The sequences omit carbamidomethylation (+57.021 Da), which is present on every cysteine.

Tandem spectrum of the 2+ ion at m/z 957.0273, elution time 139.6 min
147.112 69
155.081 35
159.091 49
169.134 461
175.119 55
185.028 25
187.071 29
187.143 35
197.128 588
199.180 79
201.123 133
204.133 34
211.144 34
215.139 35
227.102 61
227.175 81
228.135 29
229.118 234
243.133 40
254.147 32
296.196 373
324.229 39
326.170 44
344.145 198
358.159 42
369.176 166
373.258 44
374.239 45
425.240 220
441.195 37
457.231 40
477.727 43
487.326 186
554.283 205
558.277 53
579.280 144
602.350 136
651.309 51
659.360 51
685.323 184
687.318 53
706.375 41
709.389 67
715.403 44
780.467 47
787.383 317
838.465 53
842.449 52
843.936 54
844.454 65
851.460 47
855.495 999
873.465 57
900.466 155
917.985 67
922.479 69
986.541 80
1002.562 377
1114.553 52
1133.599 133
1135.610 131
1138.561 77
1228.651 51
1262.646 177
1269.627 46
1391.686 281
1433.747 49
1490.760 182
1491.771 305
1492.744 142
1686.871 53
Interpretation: LLPVVEEMFPGVDLNIK
Assignment confidence: 99%
Modifications: none | Elemental formula: C89H145N19O25S | Calculated monoisotopic mass: 1912.0380 Da | Precursor error: +1.1 ppm | Intensity explained: 51% | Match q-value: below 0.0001 | Species: Bdellovibrio bacteriovorus | Observed mass: 1912.040 Da
Peak assignments:
147.112: y1
199.180: a2
227.175: b2
254.147: PGV internal
296.196: PVV internal
324.229: b3
358.159: VEE internal
369.176: PGVD internal
374.239: y3
425.240: PVVE internal
487.326: y4
554.283: PVVEE internal
602.350: y5
685.323: PVVEEM internal
838.465: y8-NH3
843.936: y15²⁺
855.495: y8
1002.562: y9
1133.599: y10
1262.646: y11
1391.686: y12
1490.760: y13
1491.771: y13 iso1
1686.871: y15
Further peaks fit a co-eluting peptide: DLDITELDVLPEDLEGK/2 at m/z 957.48, with y2 204.133, b2 229.118, b3 344.145, b4 457.231, b5 558.277, b6 687.318, y7 787.383, y8 900.466

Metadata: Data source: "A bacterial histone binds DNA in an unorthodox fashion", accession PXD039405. Experimental condition: organism: Bdellovibrio bacteriovorus; material: cells; extract: whole cell extract; method: Q Exactive, HCD, 120 min gradient. Protease for the digest: trypsin. Precursors were fragmented using HCD.